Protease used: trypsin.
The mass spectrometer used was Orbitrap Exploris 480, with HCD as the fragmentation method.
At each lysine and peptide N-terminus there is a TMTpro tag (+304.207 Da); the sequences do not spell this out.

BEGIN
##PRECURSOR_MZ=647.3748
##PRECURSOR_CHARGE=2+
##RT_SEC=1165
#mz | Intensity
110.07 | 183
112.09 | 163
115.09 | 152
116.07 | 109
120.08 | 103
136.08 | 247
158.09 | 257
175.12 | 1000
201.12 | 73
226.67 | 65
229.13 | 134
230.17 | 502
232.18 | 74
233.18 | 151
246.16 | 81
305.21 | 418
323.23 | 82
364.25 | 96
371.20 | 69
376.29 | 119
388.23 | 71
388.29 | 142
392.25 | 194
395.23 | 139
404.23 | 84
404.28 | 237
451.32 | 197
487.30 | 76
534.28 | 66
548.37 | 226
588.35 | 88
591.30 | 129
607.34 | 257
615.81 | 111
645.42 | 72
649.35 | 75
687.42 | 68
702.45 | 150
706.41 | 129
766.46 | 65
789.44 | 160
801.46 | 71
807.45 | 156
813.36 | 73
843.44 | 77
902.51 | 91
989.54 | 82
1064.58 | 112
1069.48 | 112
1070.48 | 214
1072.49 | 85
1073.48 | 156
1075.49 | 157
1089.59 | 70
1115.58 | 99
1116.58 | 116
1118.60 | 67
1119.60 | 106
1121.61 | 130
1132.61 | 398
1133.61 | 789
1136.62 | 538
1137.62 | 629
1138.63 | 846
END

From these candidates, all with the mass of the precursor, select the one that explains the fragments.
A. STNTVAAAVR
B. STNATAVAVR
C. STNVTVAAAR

Pick C, STNVTVAAAR. Ion matches (b and y): 8 for A, 6 for B and 12 for C.

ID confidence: 0.99
Assignments: 175.12 -> y1 | 246.16 -> y2 | 388.23 -> y4 | 487.30 -> y5 | 588.35 -> y6 | 687.42 -> y7 | 801.46 -> y8 | 902.51 -> y9 | 392.25 -> b1 | 607.34 -> b3 | 706.41 -> b4 | 807.45 -> b5 | 158.09 -> y1-NH3 | 229.13 -> y2-NH3 | 371.20 -> y4-NH3 | 789.44 -> b5-H2O | 364.25 -> a1 | 112.09 -> Imm-R-NH3 | 305.21 -> whole tag